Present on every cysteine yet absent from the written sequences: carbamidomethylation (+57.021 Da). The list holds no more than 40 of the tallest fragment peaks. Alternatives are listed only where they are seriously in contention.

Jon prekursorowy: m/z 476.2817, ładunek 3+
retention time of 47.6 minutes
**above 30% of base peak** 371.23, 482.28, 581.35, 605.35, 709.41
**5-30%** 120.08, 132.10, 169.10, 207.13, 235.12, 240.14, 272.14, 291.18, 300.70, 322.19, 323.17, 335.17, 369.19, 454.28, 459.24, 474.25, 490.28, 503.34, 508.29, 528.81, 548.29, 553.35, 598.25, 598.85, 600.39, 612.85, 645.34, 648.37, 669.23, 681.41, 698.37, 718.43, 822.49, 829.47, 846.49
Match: RDPLVQLPHPAAL, probability 99%
PTMs: none | Formula: C65H107N19O17 | Monoisotopic mass: 1425.8092 Da | Share of listed intensity explained: 77% | Backbone bonds with an ion: 10 of 12 | Source protein: TBC1 domain family member 25 (TBC1D25, Q3MII6) | Species: Homo sapiens | Precursor neutral mass: 1425.823 Da | Stretches of unproven order: R1-D2, P10-A11
Ion assignments: 482.28 b4; 581.35 b5; 709.41 b6; 371.23 y4; 605.35 y6; 235.12 int. PH; 454.28 a4; 612.85 b11^2; 369.19 b3; 272.14 b2; 553.35 a5; 528.81 b9^2; 829.47 y8-17; 718.43 y7; 132.10 y1; 169.10 int. PA; 240.14 int. PAA; 822.49 b7; 648.37 b12^2; 207.13 int. PH-28; 474.25 int. PHPAA; 846.49 y8; 508.29 y5; 291.18 b5^2; 681.41 a6

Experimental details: organism=Homo sapiens. The technique used to fragment the peptides was HCD.